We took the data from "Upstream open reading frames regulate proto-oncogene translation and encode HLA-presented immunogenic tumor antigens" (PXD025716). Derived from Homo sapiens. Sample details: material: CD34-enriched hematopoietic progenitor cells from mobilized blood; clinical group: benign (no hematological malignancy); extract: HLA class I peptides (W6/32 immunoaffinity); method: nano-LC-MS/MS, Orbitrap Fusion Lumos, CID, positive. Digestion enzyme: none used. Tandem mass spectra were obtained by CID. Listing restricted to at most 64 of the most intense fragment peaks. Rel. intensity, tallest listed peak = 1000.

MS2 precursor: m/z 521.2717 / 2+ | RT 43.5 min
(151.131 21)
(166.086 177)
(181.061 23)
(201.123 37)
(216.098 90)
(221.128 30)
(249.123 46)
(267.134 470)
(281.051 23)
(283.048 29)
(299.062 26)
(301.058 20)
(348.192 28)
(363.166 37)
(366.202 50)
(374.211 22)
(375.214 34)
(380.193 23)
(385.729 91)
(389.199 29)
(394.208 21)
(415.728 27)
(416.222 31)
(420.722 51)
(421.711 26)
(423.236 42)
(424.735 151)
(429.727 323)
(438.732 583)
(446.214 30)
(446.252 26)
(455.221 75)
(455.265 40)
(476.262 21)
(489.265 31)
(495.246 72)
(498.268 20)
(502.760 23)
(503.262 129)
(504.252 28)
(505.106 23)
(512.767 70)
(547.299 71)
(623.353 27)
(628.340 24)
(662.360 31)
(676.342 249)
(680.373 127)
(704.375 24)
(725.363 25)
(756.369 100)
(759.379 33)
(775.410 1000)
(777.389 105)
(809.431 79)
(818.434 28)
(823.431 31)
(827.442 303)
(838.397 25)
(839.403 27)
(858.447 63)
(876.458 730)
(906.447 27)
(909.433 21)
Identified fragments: 166.086: y1 +F | 267.134: y2 +T | 366.202: y3 +V | 495.246: y4 +E | 823.431: y7 +RAT | 375.214: b3 +FAR | 446.252: b4 +A | 547.299: b5 +T | 676.342: b6 +E | 775.410: b7 +V | 876.458: b8 +T | 438.732: b8^2 | 249.123: y2-H2O | 348.192: y3-H2O | 858.447: b8-H2O | 429.727: b8-H2O^2 | 201.123: VT internal
Plausible peptides:
#1 FARATEVTF: 0.99
Chemical formula: C48H72N12O14
Calculated monoisotopic mass: 1040.5291 Da
Explained intensity: 63%
Bonds covered: 7 of 8
Source protein: Versican core protein (VCAN, P13611)
Residues: 1562-1570
Taxon: Homo sapiens
Measured neutral mass: 1040.529 Da
Residues the ladder does not order: F1-A2